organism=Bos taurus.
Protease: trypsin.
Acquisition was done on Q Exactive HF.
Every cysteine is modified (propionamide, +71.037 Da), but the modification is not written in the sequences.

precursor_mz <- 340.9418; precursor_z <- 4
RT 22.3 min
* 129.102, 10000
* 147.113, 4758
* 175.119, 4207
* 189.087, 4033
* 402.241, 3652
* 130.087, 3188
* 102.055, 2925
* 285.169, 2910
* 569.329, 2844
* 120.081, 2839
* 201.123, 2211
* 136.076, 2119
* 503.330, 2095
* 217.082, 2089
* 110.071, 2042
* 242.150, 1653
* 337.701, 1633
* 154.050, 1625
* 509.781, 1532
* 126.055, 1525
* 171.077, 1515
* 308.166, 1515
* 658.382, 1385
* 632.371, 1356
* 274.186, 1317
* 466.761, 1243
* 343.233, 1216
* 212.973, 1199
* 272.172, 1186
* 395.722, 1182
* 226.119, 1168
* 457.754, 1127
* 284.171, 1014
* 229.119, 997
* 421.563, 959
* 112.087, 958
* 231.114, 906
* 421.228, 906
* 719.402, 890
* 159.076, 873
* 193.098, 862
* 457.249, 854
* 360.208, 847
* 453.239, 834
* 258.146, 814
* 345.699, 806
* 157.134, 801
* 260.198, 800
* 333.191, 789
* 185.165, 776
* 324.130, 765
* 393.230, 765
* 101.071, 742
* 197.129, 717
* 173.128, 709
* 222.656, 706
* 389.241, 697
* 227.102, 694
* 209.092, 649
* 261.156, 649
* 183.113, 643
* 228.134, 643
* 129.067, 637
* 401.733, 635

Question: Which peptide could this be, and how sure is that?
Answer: VDKLDASESLRK (almost certain)

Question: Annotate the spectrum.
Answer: imm(E) = 102.055 | imm(R-NH3) = 112.087 | y1-H2O = 129.102 | y1-NH3 = 130.087 | y1 = 147.113 | y6^2 = 360.208 | y7^2 = 395.722 | y11^3 = 421.228 | y11^3 isotope = 421.563 | y8^2 = 453.239 | y4 = 503.330 | y9^2 = 509.781 | y5 = 632.371 | y6 = 719.402

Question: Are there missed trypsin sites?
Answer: 2, on the C-terminal side of K3 and R11.

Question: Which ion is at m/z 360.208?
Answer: That peak, m/z 360.208, is y6^2: the last 6 residues (SESLRK), charge 2+.